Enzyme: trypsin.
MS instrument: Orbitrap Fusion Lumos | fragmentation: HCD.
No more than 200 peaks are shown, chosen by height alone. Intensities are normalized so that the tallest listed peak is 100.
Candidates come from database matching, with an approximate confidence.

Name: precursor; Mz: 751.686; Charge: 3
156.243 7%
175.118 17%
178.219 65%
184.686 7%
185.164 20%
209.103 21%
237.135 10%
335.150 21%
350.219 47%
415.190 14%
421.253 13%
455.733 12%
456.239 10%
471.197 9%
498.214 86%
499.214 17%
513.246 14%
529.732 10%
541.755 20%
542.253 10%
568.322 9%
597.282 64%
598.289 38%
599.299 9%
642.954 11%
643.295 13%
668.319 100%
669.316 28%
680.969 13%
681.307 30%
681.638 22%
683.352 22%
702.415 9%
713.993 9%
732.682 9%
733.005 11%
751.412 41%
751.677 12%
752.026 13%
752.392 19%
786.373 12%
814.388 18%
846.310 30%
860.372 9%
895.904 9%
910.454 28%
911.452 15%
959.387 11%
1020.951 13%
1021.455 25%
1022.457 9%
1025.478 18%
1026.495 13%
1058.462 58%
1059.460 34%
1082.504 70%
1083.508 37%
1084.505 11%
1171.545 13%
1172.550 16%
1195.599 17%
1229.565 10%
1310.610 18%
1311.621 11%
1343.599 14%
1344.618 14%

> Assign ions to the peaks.
y1 +R (175.118); y2 +C(+57.02) (335.150); y3 +Y (498.214); y4 +V (597.282); y5 +A (668.319); y6 +K(+114.04) (910.454); y6(2+) (455.733); y7 +D (1025.478); y7(2+) (513.246); y8 +G (1082.504); y8(2+) (541.755); y9 +L (1195.599); y10 +D (1310.610); y16(2+) (1020.951); y16(3+) (680.969); y17(3+) +V (713.993); b3 +IVH (350.219); b4 +A (421.253); b5 +F (568.322); b6 +D (683.352); b7 +M (814.388); b9 +ED (1058.462); b9(2+) (529.732); b10 +L (1171.545); b12 +GD (1343.599); a2 (185.164); internal-HA (209.103); internal-VH (237.135); internal-GDK(+114.04) (415.190); internal-HAFD (471.197); y3 iso1 (499.214); y8(2+) iso1 (542.253); y4 iso1 (598.289); y5 iso1 (669.316); y16(3+) iso1 (681.307); y16(3+) iso2 (681.638); y6 iso1 (911.452); y16(2+) iso1 (1021.455); b9 iso1 (1059.460); y8 iso1 (1083.508); y8 iso2 (1084.505); b10 iso1 (1172.550); y10 iso1 (1311.621)

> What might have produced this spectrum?
* IVHAFDMEDLGDK(+114.04)AVYC(+57.02)R, 0.99